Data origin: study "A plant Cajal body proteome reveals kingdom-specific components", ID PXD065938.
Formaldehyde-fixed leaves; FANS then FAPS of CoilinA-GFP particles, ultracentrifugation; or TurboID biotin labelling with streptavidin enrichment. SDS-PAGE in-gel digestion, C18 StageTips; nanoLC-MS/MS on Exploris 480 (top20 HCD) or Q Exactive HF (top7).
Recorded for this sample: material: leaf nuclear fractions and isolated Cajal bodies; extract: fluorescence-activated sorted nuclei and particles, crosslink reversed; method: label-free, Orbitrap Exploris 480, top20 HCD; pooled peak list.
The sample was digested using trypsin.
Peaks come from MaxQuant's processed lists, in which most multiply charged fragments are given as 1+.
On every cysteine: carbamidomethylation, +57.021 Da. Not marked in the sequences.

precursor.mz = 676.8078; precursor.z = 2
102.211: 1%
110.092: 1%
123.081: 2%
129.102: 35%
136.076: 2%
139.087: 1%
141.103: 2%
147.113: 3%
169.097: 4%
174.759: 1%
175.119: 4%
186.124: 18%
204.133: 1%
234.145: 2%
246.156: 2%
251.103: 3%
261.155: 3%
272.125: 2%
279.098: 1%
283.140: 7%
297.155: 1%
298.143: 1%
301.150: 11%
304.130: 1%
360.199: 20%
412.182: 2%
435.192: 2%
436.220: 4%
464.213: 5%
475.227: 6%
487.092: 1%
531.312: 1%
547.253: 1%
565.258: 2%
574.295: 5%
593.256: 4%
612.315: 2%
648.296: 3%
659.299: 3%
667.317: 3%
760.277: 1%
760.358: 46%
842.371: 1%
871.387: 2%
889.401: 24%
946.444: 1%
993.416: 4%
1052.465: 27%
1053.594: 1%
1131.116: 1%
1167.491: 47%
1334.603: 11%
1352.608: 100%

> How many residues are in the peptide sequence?
12 residues in total.

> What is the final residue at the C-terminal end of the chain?
Arginine, symbol R.

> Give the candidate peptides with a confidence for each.
GKDYEGEVDQGR
ID confidence: firm
Alternative assignments: nothing close

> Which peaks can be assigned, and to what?
* 136.076 = imm(Y)
* 169.097 = b2-NH3
* 175.119 = y1
* 186.124 = b2
* 251.103 = internal DY-CO
* 279.098 = internal DY
* 283.140 = b3-H2O
* 301.150 = b3
* 360.199 = y3
* 436.220 = a4
* 464.213 = b4
* 475.227 = y4
* 565.258 = a5
* 574.295 = y5
* 593.256 = b5
* 648.296 = y11(2+)
* 760.358 = y7
* 871.387 = y8-H2O
* 889.401 = y8
* 993.416 = b9
* 1052.465 = y9
* 1167.491 = y10
* 1352.608 = prec

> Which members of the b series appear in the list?
b2, b3, b4, b5 and b9.

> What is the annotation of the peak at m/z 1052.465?
m/z 1052.465 corresponds to y9, i.e. the last 9 residues (YEGEVDQGR), charge 1+.